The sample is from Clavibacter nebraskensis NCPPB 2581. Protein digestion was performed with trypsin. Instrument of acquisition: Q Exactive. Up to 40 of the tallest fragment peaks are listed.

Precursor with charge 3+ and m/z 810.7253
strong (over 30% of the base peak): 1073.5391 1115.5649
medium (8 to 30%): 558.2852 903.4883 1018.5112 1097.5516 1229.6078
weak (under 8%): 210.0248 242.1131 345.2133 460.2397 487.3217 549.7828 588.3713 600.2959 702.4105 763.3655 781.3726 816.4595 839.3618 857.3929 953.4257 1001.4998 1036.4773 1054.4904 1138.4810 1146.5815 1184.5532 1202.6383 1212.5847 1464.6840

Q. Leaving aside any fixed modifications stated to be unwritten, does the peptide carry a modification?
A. None.

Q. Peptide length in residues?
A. A total of 23 residues.

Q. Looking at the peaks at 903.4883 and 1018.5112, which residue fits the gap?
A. The residue mass of aspartate (D) is 115.0269, which matches the gap of 115.0229.

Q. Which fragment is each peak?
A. y5 at 487.3217, y6 at 588.3713, y7 at 702.4105, y8 at 816.4595, y9 at 903.4883, y10 at 1018.5112, y11 at 1115.5649, y11²⁺ at 558.2852, y12 at 1229.6078, b5 at 460.2397, b8 at 781.3726, b10 at 1054.4904, y10-NH3 at 1001.4998, y11-H2O at 1097.5516, y12-NH3 at 1212.5847, b3-H2O at 242.1131, b7-H2O at 600.2959, b8-H2O at 763.3655, b10-H2O at 1036.4773

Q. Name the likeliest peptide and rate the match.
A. TTGISSAYWSFNPDSNNTGGLLK
Match probability: 99%

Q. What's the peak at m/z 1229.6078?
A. m/z 1229.6078 is assigned as y12, that is, the last 12 residues (NPDSNNTGGLLK), charge 1+.

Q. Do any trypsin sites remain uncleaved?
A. No site was missed.

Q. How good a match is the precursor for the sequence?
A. Since the calculated m/z is 810.7239, the error works out to +1.7 ppm.

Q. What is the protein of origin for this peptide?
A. Endoglucanase (cel, A0AAI9EL30), residues 344 to 366.